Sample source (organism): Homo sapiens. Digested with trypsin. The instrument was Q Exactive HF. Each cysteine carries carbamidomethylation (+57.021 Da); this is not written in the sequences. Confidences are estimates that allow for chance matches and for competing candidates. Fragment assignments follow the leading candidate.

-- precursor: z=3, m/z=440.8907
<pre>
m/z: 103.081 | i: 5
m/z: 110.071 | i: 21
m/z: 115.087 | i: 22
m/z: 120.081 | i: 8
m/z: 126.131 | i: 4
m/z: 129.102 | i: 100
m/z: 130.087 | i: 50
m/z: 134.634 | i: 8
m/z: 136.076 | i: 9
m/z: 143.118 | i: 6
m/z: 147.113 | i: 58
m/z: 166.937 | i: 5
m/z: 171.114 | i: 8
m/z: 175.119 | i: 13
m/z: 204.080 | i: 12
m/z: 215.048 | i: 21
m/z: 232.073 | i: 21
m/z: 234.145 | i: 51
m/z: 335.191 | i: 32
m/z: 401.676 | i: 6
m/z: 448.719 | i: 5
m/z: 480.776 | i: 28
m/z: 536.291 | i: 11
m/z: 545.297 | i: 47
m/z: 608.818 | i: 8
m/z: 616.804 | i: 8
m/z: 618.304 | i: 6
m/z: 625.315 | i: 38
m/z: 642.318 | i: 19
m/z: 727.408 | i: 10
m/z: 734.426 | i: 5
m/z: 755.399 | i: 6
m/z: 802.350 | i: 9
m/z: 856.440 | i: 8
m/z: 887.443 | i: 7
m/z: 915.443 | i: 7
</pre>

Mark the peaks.
147.113: y1
234.145: y2
335.191: y3
480.776: y8++
545.297: y9++
625.315: y10++
232.073: b2
129.102: y1-H2O
130.087: y1-NH3
536.291: y9-H2O++
616.804: y10-NH3++
204.080: a2

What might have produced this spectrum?
1. ACEIRDQITSK (very high, 99%)

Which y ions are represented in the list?
y1, y2, y3, y8, y9 and y10.

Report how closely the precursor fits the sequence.
theoretical_mz=440.8907; error=-0.1 ppm.

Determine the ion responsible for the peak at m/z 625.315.
m/z 625.315 is identified as y10++, representing the last 10 residues (CEIRDQITSK), charge 2+.